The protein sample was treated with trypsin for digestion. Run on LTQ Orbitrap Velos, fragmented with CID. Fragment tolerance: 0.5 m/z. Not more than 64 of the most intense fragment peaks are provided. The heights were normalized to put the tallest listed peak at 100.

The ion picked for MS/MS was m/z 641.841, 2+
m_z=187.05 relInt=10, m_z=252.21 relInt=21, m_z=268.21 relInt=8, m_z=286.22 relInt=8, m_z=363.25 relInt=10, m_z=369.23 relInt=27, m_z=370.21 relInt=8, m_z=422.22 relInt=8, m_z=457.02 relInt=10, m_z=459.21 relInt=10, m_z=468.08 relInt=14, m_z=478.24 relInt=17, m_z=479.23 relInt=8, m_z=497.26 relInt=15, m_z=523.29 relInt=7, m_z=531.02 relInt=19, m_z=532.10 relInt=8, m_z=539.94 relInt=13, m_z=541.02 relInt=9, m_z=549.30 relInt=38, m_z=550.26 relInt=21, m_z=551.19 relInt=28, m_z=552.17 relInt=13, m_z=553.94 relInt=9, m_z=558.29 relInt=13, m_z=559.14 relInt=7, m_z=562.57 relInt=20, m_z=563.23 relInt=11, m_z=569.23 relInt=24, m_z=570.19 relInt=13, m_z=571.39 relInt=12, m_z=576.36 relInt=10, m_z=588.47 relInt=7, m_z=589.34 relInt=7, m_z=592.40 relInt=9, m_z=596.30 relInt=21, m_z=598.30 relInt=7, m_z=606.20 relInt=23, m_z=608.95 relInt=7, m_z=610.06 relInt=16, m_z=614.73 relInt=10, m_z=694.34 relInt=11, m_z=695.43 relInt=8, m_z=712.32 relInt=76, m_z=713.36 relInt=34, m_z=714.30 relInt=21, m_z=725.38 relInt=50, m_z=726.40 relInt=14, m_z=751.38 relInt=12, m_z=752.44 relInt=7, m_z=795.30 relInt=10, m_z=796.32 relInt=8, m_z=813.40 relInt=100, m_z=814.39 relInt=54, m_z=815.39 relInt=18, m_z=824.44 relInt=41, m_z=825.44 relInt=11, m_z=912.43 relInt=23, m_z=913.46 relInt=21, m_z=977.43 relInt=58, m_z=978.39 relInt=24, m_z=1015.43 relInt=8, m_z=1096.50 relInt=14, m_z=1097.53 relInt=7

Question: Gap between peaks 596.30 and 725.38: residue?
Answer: The interval measures 129.08 and matches glutamate (E), residue mass 129.04.

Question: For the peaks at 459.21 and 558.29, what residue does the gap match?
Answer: Peak-to-peak difference 99.08; matches valine (V), residue mass 99.07.

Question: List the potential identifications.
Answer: {"VSGSQVEVNDIK[Label:13C(6)15N(2)]": 0.99}

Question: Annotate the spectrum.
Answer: 268.21 -> y2 +IK[Label:13C(6)15N(2)], 497.26 -> y4 +ND, 596.30 -> y5 +V, 725.38 -> y6 +E, 363.25 -> y6 2+, 824.44 -> y7 +V, 1096.50 -> y10 +GSQ, 592.40 -> y11 2+ +S, 187.05 -> b2 +VS, 459.21 -> b5 +GSQ, 558.29 -> b6 +V, 1015.43 -> b10, 726.40 -> y6 isotope, 825.44 -> y7 isotope, 1097.53 -> y10 isotope